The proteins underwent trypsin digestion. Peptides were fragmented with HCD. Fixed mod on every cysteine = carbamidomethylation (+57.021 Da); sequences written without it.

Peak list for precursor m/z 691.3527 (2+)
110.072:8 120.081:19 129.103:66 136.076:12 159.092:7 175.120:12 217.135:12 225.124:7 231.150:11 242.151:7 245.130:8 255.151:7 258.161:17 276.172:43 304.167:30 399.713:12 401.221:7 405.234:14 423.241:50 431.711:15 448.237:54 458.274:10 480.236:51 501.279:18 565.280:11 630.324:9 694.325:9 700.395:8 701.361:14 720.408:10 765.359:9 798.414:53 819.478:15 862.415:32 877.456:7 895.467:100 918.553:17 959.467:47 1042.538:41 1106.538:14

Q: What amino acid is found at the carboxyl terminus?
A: Arginine (R)

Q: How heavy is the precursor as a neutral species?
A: First m/z − 1.00728, then × 2: 1380.691 Da.

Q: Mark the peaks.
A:
mz,ion
120.081,imm(F)
175.120,y1
217.135,internal FP-CO
245.130,internal FP
258.161,b2-H2O
276.172,b2
399.713,y8-CH4SO 2+
405.234,b3-H2O
423.241,b3
431.711,y8 2+
448.237,y9-CH4SO 2+
480.236,y9 2+
501.279,y5-CH4SO
565.280,y5
630.324,y6-CH4SO
694.325,y6
701.361,y7-CH4SO
765.359,y7
798.414,y8-CH4SO
862.415,y8
895.467,y9-CH4SO
959.467,y9
1042.538,b10-H2O
1106.538,y10

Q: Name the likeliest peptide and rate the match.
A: FKFPPAEGVSM(ox)R
Estimated probability: 0.99

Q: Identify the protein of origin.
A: Transmembrane protease serine 11B (TMPRSS11B, Q86T26), residues 117 to 128.

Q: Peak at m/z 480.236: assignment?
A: At m/z 480.236 the ion is y9 2+, which denotes the last 9 residues (PPAEGVSMR), charge 2+.

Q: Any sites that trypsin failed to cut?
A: 1 (after K2).

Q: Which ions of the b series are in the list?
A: b2 and b3.